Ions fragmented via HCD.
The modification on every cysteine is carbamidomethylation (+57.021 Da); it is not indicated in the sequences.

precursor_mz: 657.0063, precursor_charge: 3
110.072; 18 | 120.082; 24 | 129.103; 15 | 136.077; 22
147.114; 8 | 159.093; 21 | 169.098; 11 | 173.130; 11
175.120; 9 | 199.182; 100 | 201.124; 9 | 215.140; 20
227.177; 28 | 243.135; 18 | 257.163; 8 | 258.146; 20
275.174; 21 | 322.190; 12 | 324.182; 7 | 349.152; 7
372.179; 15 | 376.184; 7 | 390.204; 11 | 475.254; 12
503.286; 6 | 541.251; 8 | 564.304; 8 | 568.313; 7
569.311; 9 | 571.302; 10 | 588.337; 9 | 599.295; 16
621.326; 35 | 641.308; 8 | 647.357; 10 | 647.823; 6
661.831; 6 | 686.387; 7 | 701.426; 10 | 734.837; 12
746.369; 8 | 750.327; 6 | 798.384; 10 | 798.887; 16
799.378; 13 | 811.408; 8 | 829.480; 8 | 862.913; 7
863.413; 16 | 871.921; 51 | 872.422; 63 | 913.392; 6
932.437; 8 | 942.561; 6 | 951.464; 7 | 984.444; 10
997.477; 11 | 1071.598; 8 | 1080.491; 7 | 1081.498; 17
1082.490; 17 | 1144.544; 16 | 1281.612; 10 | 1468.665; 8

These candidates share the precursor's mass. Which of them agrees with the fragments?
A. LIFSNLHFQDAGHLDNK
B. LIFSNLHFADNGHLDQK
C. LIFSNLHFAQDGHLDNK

Answer: B, LIFSNLHFADNGHLDQK. Looking at matched b and y ions, we get 9 for A, 12 for B and 9 for C.

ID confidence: 0.99
Fragment ions:
| m/z | ion |
|---|---|
| 110.072 | imm. H |
| 120.082 | imm. F |
| 129.103 | y1-H2O |
| 147.114 | y1 |
| 199.182 | a2 |
| 227.177 | b2 |
| 257.163 | y2-H2O |
| 258.146 | y2-NH3 |
| 275.174 | y2 |
| 349.152 | internal-FSN |
| 390.204 | y3 |
| 503.286 | y4 |
| 641.308 | y11++ |
| 798.384 | y14++ |
| 798.887 | y14++ isotope |
| 811.408 | y7 |
| 862.913 | y15-H2O++ |
| 863.413 | y15-NH3++ |
| 871.921 | y15++ |
| 872.422 | y15++ isotope |
| 997.477 | y9 |
| 1144.544 | y10 |
| 1281.612 | y11 |